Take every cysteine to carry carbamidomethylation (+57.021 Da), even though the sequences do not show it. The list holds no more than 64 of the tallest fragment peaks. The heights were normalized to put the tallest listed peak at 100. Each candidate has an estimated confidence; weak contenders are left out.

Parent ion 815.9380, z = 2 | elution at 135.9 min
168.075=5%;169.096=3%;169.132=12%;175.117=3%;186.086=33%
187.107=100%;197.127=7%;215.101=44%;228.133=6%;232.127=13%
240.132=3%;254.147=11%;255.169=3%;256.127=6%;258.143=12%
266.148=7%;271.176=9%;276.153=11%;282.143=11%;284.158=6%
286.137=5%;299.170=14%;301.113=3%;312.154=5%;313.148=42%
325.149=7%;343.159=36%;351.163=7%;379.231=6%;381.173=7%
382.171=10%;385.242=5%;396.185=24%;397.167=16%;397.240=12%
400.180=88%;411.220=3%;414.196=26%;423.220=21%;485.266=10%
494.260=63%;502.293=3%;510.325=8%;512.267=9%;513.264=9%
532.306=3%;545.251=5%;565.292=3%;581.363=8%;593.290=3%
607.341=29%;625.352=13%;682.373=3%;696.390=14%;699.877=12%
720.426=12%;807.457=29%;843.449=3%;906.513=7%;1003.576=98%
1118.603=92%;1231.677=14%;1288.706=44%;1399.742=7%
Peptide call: DVQGIDPVSLIAFEK
How sure: high, 99%
Modifications: none
Formula: C74H119N17O24
Backbone bonds with an ion: 11 of 14
Order taken from the database: D1-V2, P7-V8, E14-K15
Fragment annotation:
276.15  y(2)
423.22  y(3)
494.26  y(4)
607.34  y(5)
720.43  y(6)
807.46  y(7)
1003.58  y(9)
502.29  y(9)^2
1118.60  y(10)
1231.68  y(11)
1288.71  y(12)
215.10  b(2)
343.16  b(3)
400.18  b(4)
513.26  b(5)
258.14  y(2)-H2O
1399.74  y(13)-NH3
699.88  y(13)-H2O^2
325.15  b(3)-H2O
382.17  b(4)-H2O
187.11  a(2)
485.27  a(5)
169.13  int PV-CO
186.09  int QG
197.13  int PV
228.13  int VQ
266.15  int PVS-H2O
284.16  int PVS
286.14  int GID
299.17  int QGI
312.15  int DPV
385.24  int SLIA
397.24  int PVSL
414.20  int QGID
510.33  int PVSLI
581.36  int PVSLIA

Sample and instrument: Digested with trypsin. The experiment used Q Exactive as its mass spectrometer.